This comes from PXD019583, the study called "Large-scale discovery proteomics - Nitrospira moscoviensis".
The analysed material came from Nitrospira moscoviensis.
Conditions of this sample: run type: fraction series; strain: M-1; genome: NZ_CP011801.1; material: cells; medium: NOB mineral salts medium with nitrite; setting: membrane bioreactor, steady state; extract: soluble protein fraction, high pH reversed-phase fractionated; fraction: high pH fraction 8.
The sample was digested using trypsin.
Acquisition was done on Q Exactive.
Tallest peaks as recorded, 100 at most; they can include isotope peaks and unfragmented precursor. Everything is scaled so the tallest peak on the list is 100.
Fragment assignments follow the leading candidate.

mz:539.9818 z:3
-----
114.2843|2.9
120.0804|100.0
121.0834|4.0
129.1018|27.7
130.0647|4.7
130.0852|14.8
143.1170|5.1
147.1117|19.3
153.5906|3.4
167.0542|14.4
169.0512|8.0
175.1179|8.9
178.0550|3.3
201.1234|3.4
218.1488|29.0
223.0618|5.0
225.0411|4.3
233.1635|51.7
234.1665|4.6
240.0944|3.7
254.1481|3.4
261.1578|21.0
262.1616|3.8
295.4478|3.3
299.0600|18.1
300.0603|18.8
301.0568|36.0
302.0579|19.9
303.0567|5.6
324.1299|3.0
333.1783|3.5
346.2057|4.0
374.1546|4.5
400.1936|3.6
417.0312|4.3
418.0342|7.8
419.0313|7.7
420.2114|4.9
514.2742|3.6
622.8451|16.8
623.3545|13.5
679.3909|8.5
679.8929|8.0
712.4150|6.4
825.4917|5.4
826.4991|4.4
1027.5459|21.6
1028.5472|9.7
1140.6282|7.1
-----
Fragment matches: 147.1117 y1, 218.1488 y2, 333.1783 y3, 622.8451 y11^2, 679.3909 y12^2, 261.1578 b2, 129.1018 y1-H2O, 130.0852 y1-NH3, 201.1234 y2-NH3, 233.1635 a2, 514.2742 internal PYRP, 120.0804 imm. F, 121.0834 imm. F isotope, 234.1665 a2 isotope, 262.1616 b2 isotope, 679.8929 y12^2 isotope
Putative peptide: FLLPYRPVVISDAK 0.90
Modified residues: none; Molecular formula: C78H124N18O19; Theoretical neutral mass: 1616.9290 Da; Matched intensity: 54%; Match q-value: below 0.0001; Protein's organism: Nitrospira moscoviensis; Residues the ladder does not order: F1-L2, P4-S11